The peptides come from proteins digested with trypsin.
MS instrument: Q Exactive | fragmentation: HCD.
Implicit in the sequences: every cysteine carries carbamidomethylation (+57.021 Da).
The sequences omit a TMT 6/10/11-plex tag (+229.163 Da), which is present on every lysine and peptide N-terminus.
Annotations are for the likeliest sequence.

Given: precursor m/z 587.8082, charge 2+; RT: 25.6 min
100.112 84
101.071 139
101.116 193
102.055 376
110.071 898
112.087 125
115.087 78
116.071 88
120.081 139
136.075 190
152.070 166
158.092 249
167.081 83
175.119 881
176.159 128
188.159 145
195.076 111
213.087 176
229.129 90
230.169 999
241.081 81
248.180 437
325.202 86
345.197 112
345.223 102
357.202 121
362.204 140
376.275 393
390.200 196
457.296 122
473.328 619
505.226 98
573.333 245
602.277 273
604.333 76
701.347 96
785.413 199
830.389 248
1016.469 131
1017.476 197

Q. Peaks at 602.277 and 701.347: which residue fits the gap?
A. The gap comes to 99.070. The residue that fits is valine (V), residue mass 99.068.

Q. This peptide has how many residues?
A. Length: 8 residues.

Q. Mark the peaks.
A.
- 102.055: imm. E
- 112.087: imm. R-NH3
- 158.092: y1-NH3
- 175.119: y1
- 229.129: y2-NH3
- 230.169: tag ion
- 345.223: y3
- 362.204: a1
- 390.200: b1
- 573.333: y5
- 602.277: b3
- 701.347: b4
- 785.413: y7
- 830.389: b5

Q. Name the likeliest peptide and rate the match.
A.
* CPDVEVAR (confidence 98%)

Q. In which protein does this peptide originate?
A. Hyaluronidase-2 (HYAL2, Q12891), residues 227 to 234.

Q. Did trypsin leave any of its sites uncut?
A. Zero missed sites.

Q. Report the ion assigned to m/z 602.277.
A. Ion: b3. m/z: 602.277. Corresponds to the first 3 residues (CPD), charge 1+.

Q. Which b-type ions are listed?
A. b1, b3, b4 and b5.